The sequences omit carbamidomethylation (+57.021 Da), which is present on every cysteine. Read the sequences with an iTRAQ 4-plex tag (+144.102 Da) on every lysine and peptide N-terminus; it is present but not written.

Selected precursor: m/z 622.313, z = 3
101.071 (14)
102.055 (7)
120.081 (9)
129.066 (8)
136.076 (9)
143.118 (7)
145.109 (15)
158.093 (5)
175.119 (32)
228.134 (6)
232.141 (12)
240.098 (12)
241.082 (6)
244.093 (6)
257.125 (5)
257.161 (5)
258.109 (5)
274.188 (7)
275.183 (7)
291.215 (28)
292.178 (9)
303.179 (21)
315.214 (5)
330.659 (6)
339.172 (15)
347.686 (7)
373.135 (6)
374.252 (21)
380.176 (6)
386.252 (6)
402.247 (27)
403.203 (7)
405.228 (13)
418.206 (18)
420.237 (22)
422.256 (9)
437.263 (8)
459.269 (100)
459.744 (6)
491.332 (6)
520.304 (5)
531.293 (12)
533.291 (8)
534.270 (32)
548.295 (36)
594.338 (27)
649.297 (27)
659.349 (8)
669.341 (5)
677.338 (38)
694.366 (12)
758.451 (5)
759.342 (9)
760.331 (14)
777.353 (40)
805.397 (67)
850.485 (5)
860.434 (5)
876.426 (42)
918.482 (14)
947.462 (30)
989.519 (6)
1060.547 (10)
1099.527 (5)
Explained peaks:
m/z 175.119: y1 +R
m/z 274.188: y2 +V
m/z 405.228: y3 +M
m/z 534.270: y4 +E
m/z 649.297: y5 +D
m/z 777.353: y6 +Q
m/z 876.426: y7 +V
m/z 947.462: y8 +A
m/z 1060.547: y9 +L
m/z 292.178: b1 +F
m/z 420.237: b2 +Q
m/z 548.295: b3 +Q
m/z 677.338: b4 +E
m/z 805.397: b5 +Q
m/z 918.482: b6 +L
m/z 989.519: b7 +A
m/z 158.093: y1-NH3
m/z 257.161: y2-NH3
m/z 759.342: y6-H2O
m/z 760.331: y6-NH3
m/z 380.176: y6-H2O^2
m/z 520.304: a3
m/z 228.134: internal VQ
m/z 240.098: internal QE-H2O
m/z 244.093: internal QD
m/z 257.125: internal QQ
m/z 258.109: internal QE
m/z 373.135: internal QDE
m/z 101.071: immonium Q
m/z 102.055: immonium E
m/z 120.081: immonium F
m/z 145.109: tag ion
Best hit: FQQEQLAVQDEMVR
Match confidence: 0.99
Also possible: none found
Modified residues: only the fixed ones
Calculated mass: 1863.9271 Da
Matched intensity: 57%
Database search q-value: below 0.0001
Measured neutral mass: 1863.917 Da
Order not fixed by the main ion series: none

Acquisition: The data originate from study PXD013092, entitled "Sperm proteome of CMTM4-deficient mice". Source species: Mus musculus. Cmtm4 knockout mice made by CRISPR-Cas9 show male infertility. Sperm proteins from pooled knockout and wild-type mice were compared by iTRAQ-labelled quantitative proteomics. Recorded for this sample: material: sperm; itraq mix: Cmtm4 knockout and wild type. Enzyme: trypsin. Mass spectrometer: Q Exactive.